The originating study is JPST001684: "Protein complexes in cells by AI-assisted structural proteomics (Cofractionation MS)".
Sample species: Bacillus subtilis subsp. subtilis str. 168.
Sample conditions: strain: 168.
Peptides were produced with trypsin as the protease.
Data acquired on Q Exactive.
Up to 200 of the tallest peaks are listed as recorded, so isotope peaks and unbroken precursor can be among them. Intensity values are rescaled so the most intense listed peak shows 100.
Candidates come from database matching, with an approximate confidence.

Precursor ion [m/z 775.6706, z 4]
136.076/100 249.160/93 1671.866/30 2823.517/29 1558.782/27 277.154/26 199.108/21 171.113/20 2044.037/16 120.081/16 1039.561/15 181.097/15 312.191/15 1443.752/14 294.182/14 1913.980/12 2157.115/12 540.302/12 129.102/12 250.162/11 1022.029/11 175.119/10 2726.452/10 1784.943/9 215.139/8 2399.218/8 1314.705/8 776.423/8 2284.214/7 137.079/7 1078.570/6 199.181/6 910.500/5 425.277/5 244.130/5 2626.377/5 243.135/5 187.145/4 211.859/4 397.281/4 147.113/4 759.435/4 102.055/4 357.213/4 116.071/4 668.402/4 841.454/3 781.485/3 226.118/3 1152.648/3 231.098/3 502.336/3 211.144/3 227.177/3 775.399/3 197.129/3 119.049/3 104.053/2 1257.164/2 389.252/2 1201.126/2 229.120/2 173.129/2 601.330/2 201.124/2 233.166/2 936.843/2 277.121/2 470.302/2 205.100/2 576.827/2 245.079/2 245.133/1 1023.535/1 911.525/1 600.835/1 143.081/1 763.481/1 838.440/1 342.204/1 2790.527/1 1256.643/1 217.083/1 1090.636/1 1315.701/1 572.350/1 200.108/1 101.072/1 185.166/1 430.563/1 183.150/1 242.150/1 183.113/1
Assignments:
- 175.119: y1
- 389.252: y3
- 502.336: y4
- 759.435: y6
- 600.835: y10^2
- 1314.705: y11
- 1443.752: y12
- 1558.782: y13
- 1671.866: y14
- 1784.943: y15
- 1913.980: y16
- 1022.029: y17^2
- 1078.570: y18^2
- 2284.214: y19
- 2399.218: y20
- 1256.643: y21^2
- 2726.452: y23
- 2823.517: y24
- 277.154: b2
- 249.160: a2
- 171.113: int(GL)
- 181.097: int(PT-H2O)
- 183.150: int(LP-CO)
- 187.145: int(TL-CO)
- 197.129: int(TL-H2O)
- 199.108: int(PT)
- 199.181: int(LL-CO)
- 201.124: int(LD-CO)
- 211.144: int(LP)
- 215.139: int(TL)
- 217.083: int(DE-CO)
- 227.177: int(LL)
- 229.120: int(LD)
- 243.135: int(IE)
- 244.130: int(DK)
- 245.079: int(DE)
- 294.182: int(LPT-H2O)
- 312.191: int(LPT)
- 342.204: int(LLD)
- 357.213: int(LDK)
- 425.277: int(LPTL)
- 540.302: int(PTLLD)
- 101.072: Q immonium
- 102.055: E immonium
- 136.076: Y immonium
- 137.079: Y immonium iso1
- 245.133: int(DK) iso1
- 250.162: a2 iso1
- 1315.701: y11 iso1
Ranking:
* YLPTLLDKIEEIIDENGLRDQEITIR (very strong)
Mods: none; Formula: C137H227N35O46; Theoretical neutral mass: 3098.6499 Da; Mass error: +1.1 ppm; Intensity explained: 78%; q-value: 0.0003; From protein: Sulfite reductase [NADPH] hemoprotein beta-component (cysI, O32213); Residues: 452-477; Precursor neutral mass: 3098.653 Da; Order not fixed by the main ion series: Y1-L2, T4-L5, G17-D20, Q21-E22, T24-I25